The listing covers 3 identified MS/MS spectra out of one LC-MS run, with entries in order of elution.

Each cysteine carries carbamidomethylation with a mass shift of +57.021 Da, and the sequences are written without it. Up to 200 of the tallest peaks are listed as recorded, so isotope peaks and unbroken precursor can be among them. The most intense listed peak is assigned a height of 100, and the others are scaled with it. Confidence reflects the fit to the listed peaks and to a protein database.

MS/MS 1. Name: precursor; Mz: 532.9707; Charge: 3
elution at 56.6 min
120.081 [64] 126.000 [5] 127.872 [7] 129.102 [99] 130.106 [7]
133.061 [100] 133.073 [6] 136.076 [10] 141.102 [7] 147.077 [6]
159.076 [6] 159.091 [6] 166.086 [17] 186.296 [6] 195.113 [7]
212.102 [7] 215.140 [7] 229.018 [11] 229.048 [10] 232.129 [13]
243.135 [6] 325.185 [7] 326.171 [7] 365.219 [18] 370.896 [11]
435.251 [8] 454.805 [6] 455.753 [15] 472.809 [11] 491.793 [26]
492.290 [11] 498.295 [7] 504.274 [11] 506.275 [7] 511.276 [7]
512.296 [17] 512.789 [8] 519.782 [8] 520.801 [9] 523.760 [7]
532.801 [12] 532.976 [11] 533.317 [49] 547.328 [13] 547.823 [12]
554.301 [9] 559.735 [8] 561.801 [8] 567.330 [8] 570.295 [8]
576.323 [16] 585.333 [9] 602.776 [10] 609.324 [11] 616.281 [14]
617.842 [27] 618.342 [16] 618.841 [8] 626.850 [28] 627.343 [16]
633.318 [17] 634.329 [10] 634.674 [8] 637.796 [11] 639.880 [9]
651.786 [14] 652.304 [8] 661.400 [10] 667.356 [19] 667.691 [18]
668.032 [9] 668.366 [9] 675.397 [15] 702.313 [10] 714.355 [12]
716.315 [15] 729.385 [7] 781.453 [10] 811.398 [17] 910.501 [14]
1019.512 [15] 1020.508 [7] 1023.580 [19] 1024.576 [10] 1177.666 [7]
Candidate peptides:
* KNVKDPVEIQTLVN - 0.99
Mass error: +1.3 ppm
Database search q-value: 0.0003
Matched peaks: 133.061 (y1) | 232.129 (y2) | 325.185 (b3-NH3) | 326.171 (int. PVE) | 455.753 (b8++) | 512.296 (b9++) | 567.330 (b5-H2O) | 576.323 (b10++) | 585.333 (b5) | 617.842 (b11-H2O++) | 618.342 (b11-H2O++ iso1) | 618.841 (b11-H2O++ iso2) | 626.850 (b11++) | 781.453 (b7) | 910.501 (b8) | 1023.580 (b9) | 1024.576 (b9 iso1)

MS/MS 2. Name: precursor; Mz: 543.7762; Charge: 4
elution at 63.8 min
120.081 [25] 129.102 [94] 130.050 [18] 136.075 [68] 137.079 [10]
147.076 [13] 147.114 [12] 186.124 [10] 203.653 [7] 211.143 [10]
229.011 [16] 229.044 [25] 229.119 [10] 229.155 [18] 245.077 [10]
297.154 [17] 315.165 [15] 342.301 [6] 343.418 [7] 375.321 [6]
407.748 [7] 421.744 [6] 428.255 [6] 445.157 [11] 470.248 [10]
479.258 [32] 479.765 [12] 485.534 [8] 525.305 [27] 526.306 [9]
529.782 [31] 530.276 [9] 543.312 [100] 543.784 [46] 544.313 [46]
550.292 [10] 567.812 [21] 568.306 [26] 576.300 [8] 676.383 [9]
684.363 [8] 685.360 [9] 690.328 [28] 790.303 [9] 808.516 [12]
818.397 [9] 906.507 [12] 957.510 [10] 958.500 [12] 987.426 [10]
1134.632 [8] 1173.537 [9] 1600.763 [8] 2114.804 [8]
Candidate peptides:
* KKFYPLEIDYGQDEEAVK - 0.90
Mass error: -1.4 ppm
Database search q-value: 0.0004
Matched peaks: 120.081 (imm(F)) | 129.102 (b2++) | 136.075 (imm(Y)) | 137.079 (imm(Y) iso1) | 147.114 (y1) | 211.143 (int. PL) | 229.119 (int. ID) | 229.155 (y2-NH3) | 245.077 (int. DE) | 428.255 (y4-H2O) | 445.157 (int. DEEA) | 550.292 (b4-NH3) | 567.812 (b9++) | 690.328 (y6) | 818.397 (y7) | 906.507 (b7) | 1134.632 (b9)

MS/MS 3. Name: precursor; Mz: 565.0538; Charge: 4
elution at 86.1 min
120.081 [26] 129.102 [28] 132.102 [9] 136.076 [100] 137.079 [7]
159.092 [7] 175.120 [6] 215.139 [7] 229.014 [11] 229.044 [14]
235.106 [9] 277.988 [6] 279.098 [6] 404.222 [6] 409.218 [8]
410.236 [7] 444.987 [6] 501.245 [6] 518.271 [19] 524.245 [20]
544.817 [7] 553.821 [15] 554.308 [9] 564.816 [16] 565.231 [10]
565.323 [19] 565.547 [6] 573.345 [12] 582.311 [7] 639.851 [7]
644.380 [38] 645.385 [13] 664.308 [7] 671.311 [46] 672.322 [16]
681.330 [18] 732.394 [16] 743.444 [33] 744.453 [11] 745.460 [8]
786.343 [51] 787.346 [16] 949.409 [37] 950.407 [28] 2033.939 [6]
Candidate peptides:
* KNVVHQLSVTLEDLYNGATR - 0.90
Mass error: -0.1 ppm
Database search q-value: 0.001
Matched peaks: 136.076 (imm(Y)) | 137.079 (imm(Y) iso1) | 175.120 (y1) | 404.222 (y4) | 501.245 (y5-NH3) | 518.271 (y5) | 544.817 (b10-H2O++) | 553.821 (b10++) | 664.308 (y6-NH3) | 681.330 (y6) | 732.394 (b13++)
Probably co-isolated: KTLVMAVYDFDRFS, 3+, precursor 564.62. Ions: 409.218 (y3) | 524.245 (y4) | 573.345 (b5) | 644.380 (b6) | 671.311 (y5) | 743.444 (b7) | 786.343 (y6) | 949.409 (y7)

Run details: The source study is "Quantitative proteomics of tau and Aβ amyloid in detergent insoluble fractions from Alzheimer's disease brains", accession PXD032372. The origin of the sample is Homo sapiens. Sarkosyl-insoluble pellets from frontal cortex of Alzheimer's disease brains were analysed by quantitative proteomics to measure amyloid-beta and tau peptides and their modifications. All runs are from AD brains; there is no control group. Sample details: material: frontal cortex; clinical group: Alzheimer's disease. The digest was prepared with Lys-N. Fragmentation: HCD; instrument: Orbitrap Eclipse.